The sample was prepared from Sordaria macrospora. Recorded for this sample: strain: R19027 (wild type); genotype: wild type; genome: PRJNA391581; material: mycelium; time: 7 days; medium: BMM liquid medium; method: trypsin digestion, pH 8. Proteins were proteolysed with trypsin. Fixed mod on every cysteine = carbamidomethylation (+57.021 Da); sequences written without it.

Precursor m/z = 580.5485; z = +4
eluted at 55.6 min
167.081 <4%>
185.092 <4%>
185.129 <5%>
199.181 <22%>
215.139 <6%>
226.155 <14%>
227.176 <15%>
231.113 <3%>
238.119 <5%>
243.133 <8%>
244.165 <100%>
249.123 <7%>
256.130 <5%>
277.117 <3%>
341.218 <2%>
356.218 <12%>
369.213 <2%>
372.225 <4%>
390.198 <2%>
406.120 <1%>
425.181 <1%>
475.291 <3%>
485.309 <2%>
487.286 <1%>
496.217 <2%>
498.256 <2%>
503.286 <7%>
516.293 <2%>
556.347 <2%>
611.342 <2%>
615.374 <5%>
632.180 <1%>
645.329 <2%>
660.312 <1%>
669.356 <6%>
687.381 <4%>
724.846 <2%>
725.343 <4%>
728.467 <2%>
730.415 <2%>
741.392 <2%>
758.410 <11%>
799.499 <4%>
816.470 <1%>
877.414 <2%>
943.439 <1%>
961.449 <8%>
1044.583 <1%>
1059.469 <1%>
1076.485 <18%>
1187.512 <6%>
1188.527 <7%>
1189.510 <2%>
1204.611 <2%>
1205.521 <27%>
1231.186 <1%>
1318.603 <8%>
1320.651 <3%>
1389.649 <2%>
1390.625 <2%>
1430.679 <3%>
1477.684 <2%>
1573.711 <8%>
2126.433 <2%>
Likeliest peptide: LLEFPSALEDCNMAIKKDPK, probability 0.99
Modifications: only the fixed ones
Intensity explained: 71%
Cleavages seen: 14 of 19
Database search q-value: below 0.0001
Protein: STI1 domain-containing protein (SMACR_01394, A0A8S8ZUE7)
Species: Sordaria macrospora
Neutral mass: 2318.165 Da
Stretches of unproven order: P5-S6, E9-D10, K17-D18, P19-K20
Fragment assignments:
ion	m/z
internal PS-H2O	167.081
internal PS	185.092
internal AL	185.129
a2	199.181
internal LE-CO	215.139
y2-H2O	226.155
b2	227.176
internal PSA-H2O	238.119
internal LE	243.133
y2	244.165
internal EF-CO	249.123
internal PSA	256.130
internal EF	277.117
b3	356.218
internal PSAL	369.213
internal KKD	372.225
internal CNM	406.120
a4	475.291
internal IKKD	485.309
y4	487.286
internal PSALE	498.256
b4	503.286
y5	615.374
b6-H2O	669.356
b6	687.381
y12(2+)	724.846
y6	728.467
a7	730.415
b7	758.410
y7	799.499
y9	1044.583
y10	1204.611
b12	1389.649
y12-H2O	1430.679
b14-H2O	1573.711